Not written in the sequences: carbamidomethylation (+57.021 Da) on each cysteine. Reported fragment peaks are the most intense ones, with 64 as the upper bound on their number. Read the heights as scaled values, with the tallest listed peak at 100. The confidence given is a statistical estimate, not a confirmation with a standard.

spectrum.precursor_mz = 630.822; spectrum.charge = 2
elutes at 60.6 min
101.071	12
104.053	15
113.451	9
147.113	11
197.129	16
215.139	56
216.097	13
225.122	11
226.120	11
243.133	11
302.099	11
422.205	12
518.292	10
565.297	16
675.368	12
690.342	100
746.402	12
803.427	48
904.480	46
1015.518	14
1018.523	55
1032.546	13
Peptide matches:
#1 EINTLGDELTR (90%)
Modified residues: none
Elemental formula: C52H89N15O21
Explained intensity: 70%
Backbone bonds with an ion: 5 of 10
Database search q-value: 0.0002
Measured neutral mass: 1259.629 Da
Peak annotations: 215.14 = a(2), 216.10 = internal-NT, 225.12 = b(2)-18, 243.13 = b(2), 302.10 = internal-GDE, 518.29 = y(4), 690.34 = y(6), 803.43 = y(7), 904.48 = y(8), 1018.52 = y(9)

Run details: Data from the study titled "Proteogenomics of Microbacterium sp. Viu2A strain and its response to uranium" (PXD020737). Source species: Microbacterium sp. Sample details: strain: Viu2A. enzyme=trypsin. The experiment used Q Exactive HF as its mass spectrometer.